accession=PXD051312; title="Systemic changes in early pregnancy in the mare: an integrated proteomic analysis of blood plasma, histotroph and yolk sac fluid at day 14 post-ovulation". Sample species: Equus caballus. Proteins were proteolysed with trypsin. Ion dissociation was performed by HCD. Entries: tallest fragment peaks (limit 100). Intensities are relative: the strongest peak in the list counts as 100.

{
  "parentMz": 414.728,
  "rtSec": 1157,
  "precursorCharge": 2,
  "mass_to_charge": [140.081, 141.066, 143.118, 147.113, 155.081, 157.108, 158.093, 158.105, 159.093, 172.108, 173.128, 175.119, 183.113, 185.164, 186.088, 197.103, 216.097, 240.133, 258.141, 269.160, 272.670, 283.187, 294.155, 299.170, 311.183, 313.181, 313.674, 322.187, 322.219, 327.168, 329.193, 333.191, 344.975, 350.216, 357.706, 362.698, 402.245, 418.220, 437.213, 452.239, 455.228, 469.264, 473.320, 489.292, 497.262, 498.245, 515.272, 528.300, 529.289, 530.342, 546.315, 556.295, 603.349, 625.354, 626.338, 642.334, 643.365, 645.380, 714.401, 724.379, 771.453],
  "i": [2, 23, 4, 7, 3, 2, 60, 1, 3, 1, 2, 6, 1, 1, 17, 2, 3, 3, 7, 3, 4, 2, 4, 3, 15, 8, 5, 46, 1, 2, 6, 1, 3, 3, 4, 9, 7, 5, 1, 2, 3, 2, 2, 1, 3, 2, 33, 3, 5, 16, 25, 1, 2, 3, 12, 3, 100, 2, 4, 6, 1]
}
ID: NAPGRWK
Confidence in the match: 99%
Close rivals: none
Modified residues: none
Molecular formula: C37H57N13O9
Calculated mass: 827.4402 Da
Explained intensity: 62%
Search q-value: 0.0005
Ion assignments: y_5 at 643.37 | a_2 at 158.09 | y_5^2 at 322.19 | y_4 at 546.32 | b_2 at 186.09 | int PGR at 311.18 | y_5-17 at 626.34 | y_1 at 147.11 | y_4-17 at 529.29 | y_5-17^2 at 313.67 | y_6^2 at 357.71 | y_6 at 714.40 | immonium W at 159.09 | y_4-18 at 528.30 | int PGRW at 497.26 | int PG at 155.08 | y_2 at 333.19 | y_3 at 489.29